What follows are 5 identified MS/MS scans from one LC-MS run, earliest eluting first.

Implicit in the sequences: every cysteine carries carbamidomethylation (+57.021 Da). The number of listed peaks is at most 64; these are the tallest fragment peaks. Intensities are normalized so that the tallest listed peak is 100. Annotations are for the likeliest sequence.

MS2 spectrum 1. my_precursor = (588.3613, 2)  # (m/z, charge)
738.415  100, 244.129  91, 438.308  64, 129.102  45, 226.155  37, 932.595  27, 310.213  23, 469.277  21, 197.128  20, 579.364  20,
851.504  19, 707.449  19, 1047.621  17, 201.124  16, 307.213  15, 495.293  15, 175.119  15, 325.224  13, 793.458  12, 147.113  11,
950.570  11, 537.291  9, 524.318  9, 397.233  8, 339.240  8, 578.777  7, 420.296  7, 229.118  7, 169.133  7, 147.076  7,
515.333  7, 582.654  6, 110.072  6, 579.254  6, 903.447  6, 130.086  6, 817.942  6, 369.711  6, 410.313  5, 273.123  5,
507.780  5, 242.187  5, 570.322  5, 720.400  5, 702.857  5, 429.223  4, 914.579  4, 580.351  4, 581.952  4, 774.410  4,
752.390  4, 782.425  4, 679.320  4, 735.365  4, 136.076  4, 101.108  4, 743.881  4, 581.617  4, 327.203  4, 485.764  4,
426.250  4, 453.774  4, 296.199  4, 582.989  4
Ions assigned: y1 +Q (147.076); y2 +P (244.129); y4 +PK (469.277); y5 +T (570.322); y7 +PA (738.415); y7²⁺ (369.711); y8 +L (851.504); y8²⁺ (426.250); y9 +V (950.570); y10 +P (1047.621); y10²⁺ (524.318); b2 +KP (226.155); b3 +V (325.224); b4 +L (438.308); b7 +PAT (707.449); b9 +PK (932.595); y7-H2O (720.400); b3-H2O (307.213); b4-H2O (420.296); b9-H2O (914.579); a1 (101.108); a4 (410.313); internal PV-CO (169.133); internal PV (197.128); internal PVL (310.213); internal TPK (327.203); internal PATPK (495.293)
First choice: KPVLPATPKPQ
Conf.: very strong

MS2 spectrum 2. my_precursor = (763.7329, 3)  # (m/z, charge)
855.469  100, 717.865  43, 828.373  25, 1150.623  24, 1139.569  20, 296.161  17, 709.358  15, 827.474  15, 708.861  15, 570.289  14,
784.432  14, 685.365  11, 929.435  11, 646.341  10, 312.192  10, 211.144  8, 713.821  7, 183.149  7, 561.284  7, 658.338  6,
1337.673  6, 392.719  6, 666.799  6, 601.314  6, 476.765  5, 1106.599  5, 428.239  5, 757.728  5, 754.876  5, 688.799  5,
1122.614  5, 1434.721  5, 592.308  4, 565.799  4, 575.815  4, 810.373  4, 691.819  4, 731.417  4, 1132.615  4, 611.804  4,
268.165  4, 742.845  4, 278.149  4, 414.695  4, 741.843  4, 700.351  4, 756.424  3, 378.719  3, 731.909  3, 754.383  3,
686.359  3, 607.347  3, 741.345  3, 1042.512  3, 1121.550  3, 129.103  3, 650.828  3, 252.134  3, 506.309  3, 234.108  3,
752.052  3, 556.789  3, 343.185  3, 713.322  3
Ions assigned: y2 +NT (234.108); y8²⁺ (414.695); y9 +T (929.435); y10 +L (1042.512); y11 +P (1139.569); y11²⁺ (570.289); y13 +PT (1337.673); y14 +P (1434.721); y14²⁺ (717.865); b6 (685.365); b6²⁺ (343.185); b7 +V (784.432); b7²⁺ (392.719); b8 +A (855.469); b8²⁺ (428.239); b9²⁺ +P (476.765); b11 +PT (1150.623); b11²⁺ (575.815); y7-H2O (713.322); y8-H2O (810.373); y11-H2O (1121.550); y11-H2O²⁺ (561.284); y12-H2O²⁺ (611.804); y14-H2O²⁺ (708.861); y14-NH3²⁺ (709.358); b11-H2O (1132.615); a8 (827.474); prec-H2O³⁺ (757.728); internal PL-CO (183.149); internal PL (211.144); internal VAP (268.165); internal PPT-H2O (278.149); internal PPT (296.161); internal TPL (312.192); internal PPTPLT (607.347)
First choice: LRGTQEVAPPTPLTPTSHTANT
Conf.: strong

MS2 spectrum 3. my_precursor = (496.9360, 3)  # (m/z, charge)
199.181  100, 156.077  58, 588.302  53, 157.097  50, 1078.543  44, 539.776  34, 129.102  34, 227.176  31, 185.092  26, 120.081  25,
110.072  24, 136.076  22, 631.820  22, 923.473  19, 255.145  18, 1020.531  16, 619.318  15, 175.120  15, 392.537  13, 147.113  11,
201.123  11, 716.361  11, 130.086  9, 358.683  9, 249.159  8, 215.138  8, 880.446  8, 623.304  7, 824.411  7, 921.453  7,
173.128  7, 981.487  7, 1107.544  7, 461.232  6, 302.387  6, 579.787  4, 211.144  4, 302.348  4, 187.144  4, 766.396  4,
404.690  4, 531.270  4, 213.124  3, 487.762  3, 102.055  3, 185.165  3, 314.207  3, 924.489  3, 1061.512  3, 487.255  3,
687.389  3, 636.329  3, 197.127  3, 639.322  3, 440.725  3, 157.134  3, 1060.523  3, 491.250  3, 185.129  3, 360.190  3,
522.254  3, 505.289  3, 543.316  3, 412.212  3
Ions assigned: y1 +H (156.077); y2 +V (255.145); y4 +HL (505.289); y6 +FN (766.396); y7 +N (880.446); y7²⁺ (440.725); y8 +T (981.487); y8²⁺ (491.250); y9 +P (1078.543); y9²⁺ (539.776); y10²⁺ +P (588.302); y10³⁺ (392.537); y11²⁺ +S (631.820); b2 +LI (227.176); b3 +S (314.207); y9-NH3 (1061.512); y10-NH3²⁺ (579.787); y11-NH3²⁺ (623.304); a2 (199.181); internal SP-CO (157.097); internal IS-CO (173.128); internal SP (185.092); internal IS (201.123); immonium H (110.072); immonium F (120.081)
First choice: LISPPTNFNHLVH
Conf.: very strong

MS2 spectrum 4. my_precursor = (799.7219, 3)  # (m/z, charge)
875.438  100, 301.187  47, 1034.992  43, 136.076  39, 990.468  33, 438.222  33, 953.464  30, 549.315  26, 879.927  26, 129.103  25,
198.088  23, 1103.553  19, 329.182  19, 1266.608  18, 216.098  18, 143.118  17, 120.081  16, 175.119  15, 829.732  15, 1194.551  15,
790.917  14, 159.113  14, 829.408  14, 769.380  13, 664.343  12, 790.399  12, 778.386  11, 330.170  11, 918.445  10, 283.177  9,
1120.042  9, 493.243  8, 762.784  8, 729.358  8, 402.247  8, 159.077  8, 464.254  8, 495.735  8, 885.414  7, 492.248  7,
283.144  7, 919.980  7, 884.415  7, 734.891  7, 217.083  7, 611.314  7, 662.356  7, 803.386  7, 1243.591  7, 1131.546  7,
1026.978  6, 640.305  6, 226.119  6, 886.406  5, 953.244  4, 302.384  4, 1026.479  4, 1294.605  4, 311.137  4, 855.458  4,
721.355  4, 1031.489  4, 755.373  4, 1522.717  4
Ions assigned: y1 +R (175.119); y4 +GAV (402.247); y5 +F (549.315); y6 +D (664.343); y7 +N (778.386); y8 +P (875.438); y8²⁺ (438.222); y9 +D (990.468); y9²⁺ (495.735); y10 +L (1103.553); y11 +Y (1266.608); y15²⁺ (879.927); y16²⁺ +F (953.464); y17²⁺ +Y (1034.992); y19²⁺ +GI (1120.042); b2 +AS (159.077); b3 +G (216.098); b4 +I (329.182); b5 +Y (492.248); b10 (1131.546); b11 +Y (1294.605); b13 +LD (1522.717); b18²⁺ (1026.978); y17-NH3²⁺ (1026.479); b3-H2O (198.088); a4 (301.187); a5 (464.254); internal YF-CO (283.144); internal YF (311.137); internal YSNK (493.243); immonium F (120.081); immonium Y (136.076)
First choice: ASGIYFYSNKYLDPNDFGAVR
Conf.: very strong

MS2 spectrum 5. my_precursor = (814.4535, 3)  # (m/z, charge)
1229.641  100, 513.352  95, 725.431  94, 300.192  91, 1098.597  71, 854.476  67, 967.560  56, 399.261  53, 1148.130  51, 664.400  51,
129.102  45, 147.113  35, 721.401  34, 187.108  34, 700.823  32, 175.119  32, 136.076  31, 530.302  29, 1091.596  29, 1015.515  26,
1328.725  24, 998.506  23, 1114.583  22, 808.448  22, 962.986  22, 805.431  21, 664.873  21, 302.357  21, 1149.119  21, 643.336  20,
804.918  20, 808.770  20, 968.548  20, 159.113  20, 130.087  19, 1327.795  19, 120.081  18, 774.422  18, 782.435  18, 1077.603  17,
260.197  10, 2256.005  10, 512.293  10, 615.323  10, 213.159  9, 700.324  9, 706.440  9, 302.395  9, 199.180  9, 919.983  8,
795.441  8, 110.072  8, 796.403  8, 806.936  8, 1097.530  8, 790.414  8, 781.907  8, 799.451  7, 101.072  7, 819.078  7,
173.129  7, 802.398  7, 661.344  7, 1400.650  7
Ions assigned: y1 +R (175.119); y4 +PKL (513.352); y6 +PD (725.431); y7 +E (854.476); y8 +L (967.560); y9 +M (1098.597); y10 +M (1229.641); y10²⁺ (615.323); y12²⁺ +LV (721.401); y19-H2O²⁺ (1091.596); y20-H2O²⁺ (1148.130); a2 (101.072); prec-H2O³⁺ (808.448); prec-NH3³⁺ (808.770); internal SV-CO (159.113); internal SV (187.108); internal VL (213.159); internal SVL (300.192); internal SVLV (399.261)
First choice: AGLSSELRSVLVMMLEPDPKLR
Conf.: strong

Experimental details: The analysed material came from Homo sapiens. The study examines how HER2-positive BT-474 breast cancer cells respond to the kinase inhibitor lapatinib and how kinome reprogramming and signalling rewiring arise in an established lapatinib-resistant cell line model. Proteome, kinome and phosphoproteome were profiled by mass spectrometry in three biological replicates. Recorded for this sample: material: cultured breast cancer cells. Which fragmentation method? HCD.